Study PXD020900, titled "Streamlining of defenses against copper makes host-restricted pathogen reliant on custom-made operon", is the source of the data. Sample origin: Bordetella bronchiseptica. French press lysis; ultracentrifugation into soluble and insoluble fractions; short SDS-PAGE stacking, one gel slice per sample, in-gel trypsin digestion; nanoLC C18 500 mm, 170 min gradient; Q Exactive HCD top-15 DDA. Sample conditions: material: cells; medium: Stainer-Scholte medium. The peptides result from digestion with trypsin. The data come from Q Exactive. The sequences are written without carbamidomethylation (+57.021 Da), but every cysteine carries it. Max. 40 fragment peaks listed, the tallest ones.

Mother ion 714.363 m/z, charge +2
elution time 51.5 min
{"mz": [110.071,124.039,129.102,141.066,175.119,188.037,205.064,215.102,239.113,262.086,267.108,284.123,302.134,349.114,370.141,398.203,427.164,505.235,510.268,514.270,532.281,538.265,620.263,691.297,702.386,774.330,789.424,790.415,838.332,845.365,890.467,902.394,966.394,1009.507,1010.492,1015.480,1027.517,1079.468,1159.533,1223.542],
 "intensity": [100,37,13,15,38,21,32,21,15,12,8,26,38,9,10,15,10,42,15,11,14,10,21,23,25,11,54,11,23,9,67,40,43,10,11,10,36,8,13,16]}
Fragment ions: immonium H = 110.071, y1 = 175.119, b2 = 215.102, int. HT = 239.113, b3-H2O = 284.123, b3 = 302.134, a5 = 510.268, y10²⁺ = 514.270, y5 = 532.281, b5 = 538.265, y7 = 702.386, y8 = 789.424, y9 = 890.467, y10-H2O = 1009.507, y10-NH3 = 1010.492, y10 = 1027.517
Peptide call: VDSVHTSGITAQGR
P(correct): 99%
Mods: none
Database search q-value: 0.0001
Source protein: PF04412 family protein (L490_3979, A0ABR4RB51)
Protein positions: 41-54
Precursor neutral mass: 1426.711 Da
Order not shown by the fragments: V1-D2, G8-I9, T10-G13
Likely interfering peptide: GM[+15.9949]GSLGAM[+15.9949]ADGSADR/2 at m/z 714.30, with b2 = 205.064, b3 = 262.086, b4 = 349.114, y5 = 505.235, y6 = 620.263, y7 = 691.297, y8 = 838.332, y10 = 966.394